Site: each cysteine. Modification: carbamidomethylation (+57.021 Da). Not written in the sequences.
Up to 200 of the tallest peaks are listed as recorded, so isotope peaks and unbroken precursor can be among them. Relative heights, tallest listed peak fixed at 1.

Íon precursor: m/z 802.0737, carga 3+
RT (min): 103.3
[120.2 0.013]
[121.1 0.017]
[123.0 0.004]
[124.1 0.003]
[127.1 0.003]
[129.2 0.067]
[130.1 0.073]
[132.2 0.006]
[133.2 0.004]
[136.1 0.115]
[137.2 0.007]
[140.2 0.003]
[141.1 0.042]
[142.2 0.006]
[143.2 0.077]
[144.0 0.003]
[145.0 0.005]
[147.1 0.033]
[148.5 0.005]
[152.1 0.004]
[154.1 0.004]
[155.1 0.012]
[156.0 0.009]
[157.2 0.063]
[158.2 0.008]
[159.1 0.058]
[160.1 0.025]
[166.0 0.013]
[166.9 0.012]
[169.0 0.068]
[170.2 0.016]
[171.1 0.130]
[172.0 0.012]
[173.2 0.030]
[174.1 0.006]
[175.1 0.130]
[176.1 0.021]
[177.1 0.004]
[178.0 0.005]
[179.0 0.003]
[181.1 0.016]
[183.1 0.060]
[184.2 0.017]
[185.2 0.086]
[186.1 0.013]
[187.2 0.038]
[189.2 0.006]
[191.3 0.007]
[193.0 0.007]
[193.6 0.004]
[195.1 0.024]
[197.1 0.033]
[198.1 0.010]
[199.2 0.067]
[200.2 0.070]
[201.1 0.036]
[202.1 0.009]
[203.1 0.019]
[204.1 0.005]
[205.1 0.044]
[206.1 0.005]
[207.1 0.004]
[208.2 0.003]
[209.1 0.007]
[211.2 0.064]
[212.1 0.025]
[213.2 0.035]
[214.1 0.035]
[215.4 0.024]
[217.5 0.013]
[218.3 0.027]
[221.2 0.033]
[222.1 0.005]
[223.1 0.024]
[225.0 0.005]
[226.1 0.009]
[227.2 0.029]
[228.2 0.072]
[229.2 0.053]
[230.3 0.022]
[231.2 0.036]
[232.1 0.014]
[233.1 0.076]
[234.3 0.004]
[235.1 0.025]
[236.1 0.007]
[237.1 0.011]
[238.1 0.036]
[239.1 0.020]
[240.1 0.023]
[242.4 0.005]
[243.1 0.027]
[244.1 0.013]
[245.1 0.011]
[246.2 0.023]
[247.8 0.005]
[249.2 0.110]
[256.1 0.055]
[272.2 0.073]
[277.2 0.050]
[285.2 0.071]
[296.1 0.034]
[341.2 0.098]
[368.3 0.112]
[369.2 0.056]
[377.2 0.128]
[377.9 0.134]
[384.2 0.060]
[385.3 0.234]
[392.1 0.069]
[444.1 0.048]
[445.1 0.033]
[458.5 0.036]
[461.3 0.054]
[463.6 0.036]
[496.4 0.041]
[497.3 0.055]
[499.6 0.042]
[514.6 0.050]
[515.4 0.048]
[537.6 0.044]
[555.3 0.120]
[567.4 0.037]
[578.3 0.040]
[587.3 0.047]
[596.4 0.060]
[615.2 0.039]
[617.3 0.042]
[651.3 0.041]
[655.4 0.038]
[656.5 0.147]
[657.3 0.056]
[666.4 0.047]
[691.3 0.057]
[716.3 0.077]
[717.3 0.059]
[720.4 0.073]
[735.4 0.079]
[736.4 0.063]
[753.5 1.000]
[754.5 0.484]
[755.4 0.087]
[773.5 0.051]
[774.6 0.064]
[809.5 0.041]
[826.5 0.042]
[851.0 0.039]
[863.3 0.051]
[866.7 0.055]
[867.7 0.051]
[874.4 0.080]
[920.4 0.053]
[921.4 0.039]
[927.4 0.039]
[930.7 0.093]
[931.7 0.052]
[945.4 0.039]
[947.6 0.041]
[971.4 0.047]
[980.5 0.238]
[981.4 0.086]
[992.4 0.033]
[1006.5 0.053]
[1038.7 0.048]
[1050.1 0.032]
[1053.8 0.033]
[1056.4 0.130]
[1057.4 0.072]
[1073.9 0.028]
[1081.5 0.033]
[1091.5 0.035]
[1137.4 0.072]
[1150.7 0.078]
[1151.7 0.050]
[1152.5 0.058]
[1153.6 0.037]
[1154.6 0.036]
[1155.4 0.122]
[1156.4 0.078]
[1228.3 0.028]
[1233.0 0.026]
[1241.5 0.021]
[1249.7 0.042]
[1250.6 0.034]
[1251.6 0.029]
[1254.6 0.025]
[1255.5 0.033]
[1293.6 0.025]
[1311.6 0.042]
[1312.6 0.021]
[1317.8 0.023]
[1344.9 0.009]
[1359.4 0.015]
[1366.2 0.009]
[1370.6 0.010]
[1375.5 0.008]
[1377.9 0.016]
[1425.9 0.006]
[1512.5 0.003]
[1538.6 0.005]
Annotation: 753.5 is y7, 754.5 is y7 isotope, 980.5 is y9, 385.3 is y3, 656.5 is y6 or b12++, 175.1 is y1, 1056.4 is b9, 377.2 is y7++, 1155.4 is b10, 555.3 is y5, 136.1 is immonium Y, 368.3 is y3-NH3, 249.2 is a2, 981.4 is y9 isotope, 735.4 is y7-H2O, 1150.7 is y11, 1156.4 is b10 isotope, 1137.4 is b10-H2O, 1057.4 is b9 isotope, 392.1 is b3, 1151.7 is y11 isotope, 277.2 is b2, 1311.6 is b12, 1249.7 is y12, 927.4 is b8, 1250.6 is y12 isotope, 1312.6 is b12 isotope
Candidates: {"YLDGM[Oxidation]SDEEVVGLNIPTGIPLR": "99%"}
Formula: C105H170N26O36S
Calculated mass: 2403.1992 Da
Bond coverage: 12 of 21
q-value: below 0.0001
Observed mass: 2403.199 Da
Residues the ladder does not order: Y1-L2, G4-E8, N14-I15, P16-T17, G18-I19, P20-L21

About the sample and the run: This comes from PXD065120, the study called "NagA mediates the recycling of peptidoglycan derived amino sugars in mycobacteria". The sample material stems from Mycolicibacterium smegmatis. Peptides were generated by digestion with trypsin. Mass spectrometer used: Orbitrap Fusion. Fragment m/z values are accurate only to about 0.5.